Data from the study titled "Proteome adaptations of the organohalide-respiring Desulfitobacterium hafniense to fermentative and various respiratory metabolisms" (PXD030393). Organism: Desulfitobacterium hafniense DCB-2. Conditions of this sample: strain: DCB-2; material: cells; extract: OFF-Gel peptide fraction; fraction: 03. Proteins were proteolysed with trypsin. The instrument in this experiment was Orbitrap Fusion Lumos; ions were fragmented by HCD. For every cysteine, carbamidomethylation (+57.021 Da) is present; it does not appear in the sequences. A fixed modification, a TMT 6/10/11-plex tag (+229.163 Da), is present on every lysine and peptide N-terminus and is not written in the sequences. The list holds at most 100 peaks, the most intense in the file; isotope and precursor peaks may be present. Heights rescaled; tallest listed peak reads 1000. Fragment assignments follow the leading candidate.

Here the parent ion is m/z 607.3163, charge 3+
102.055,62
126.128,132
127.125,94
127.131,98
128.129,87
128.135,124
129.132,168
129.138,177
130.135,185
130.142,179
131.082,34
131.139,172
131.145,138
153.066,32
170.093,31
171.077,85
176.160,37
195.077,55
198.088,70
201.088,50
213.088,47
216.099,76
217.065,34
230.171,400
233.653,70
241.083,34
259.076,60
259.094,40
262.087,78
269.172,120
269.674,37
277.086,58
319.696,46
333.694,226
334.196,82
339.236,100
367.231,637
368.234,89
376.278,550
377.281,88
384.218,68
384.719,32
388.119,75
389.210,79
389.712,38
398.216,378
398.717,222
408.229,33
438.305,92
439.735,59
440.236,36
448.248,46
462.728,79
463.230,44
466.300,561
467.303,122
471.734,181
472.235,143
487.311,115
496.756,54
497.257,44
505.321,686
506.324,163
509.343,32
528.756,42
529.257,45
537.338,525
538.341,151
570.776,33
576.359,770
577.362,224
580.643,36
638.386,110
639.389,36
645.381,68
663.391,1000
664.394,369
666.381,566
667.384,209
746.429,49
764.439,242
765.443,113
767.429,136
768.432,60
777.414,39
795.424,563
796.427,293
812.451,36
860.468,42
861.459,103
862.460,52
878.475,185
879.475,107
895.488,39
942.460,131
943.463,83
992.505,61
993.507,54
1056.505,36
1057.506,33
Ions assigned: 376.278 is y1; 505.321 is y2; 576.359 is y3; 663.391 is y4; 764.439 is y5; 878.475 is y6; 367.231 is b1; 466.300 is b2; 233.653 is b2^2+; 537.338 is b3; 269.172 is b3^2+; 666.381 is b4; 333.694 is b4^2+; 795.424 is b5; 398.216 is b5^2+; 942.460 is b6; 471.734 is b6^2+; 1056.505 is b7; 528.756 is b7^2+; 487.311 is y2-H2O; 645.381 is y4-H2O; 746.429 is y5-H2O; 860.468 is y6-H2O; 861.459 is y6-NH3; 777.414 is b5-H2O; 389.210 is b5-H2O^2+; 462.728 is b6-H2O^2+; 992.505 is b7-CH4SO; 339.236 is a1; 438.305 is a2; 509.343 is a3; 638.386 is a4; 767.429 is a5; 198.088 is internal NT-H2O; 201.088 is internal AE; 216.099 is internal NT; 241.083 is internal EE-H2O; 259.076 is internal EM[+15.9949]-H2O; 259.094 is internal EE; 262.087 is internal M[+15.9949]N; 277.086 is internal EM[+15.9949]; 102.055 is imm E; 230.171 is cleaved tag; 126.128 is reporter ion; 127.125 is reporter ion; 127.131 is reporter ion; 128.129 is reporter ion; 128.135 is reporter ion; 129.132 is reporter ion; 129.138 is reporter ion; 130.135 is reporter ion; 130.142 is reporter ion; 131.139 is reporter ion; 131.145 is reporter ion; 269.674 is b3^2+ M+1; 334.196 is b4^2+ M+1; 368.234 is b1 M+1; 377.281 is y1 M+1; 389.712 is b5-H2O^2+ M+1; 398.717 is b5^2+ M+1; 463.230 is b6-H2O^2+ M+1; 467.303 is b2 M+1; 472.235 is b6^2+ M+1; 506.324 is y2 M+1; 529.257 is b7^2+ M+1; 538.341 is b3 M+1; 577.362 is y3 M+1; 639.389 is a4 M+1; 664.394 is y4 M+1; 667.384 is b4 M+1; 765.443 is y5 M+1; 768.432 is a5 M+1; 796.427 is b5 M+1; 862.460 is y6-NH3 M+1; 879.475 is y6 M+1; 943.463 is b6 M+1; 993.507 is b7-CH4SO M+1; 1057.506 is b7 M+1
Match: HVAEEM[+15.9949]NTSAEK
Reliability: 99%
Elemental formula: C70[13C]8H128N18[15N]2O27S; Calculated monoisotopic mass: 1818.9188 Da; Backbone bonds with an ion: 11 of 11; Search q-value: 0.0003; Protein's organism: Desulfitobacterium hafniense; Order not shown by the fragments: none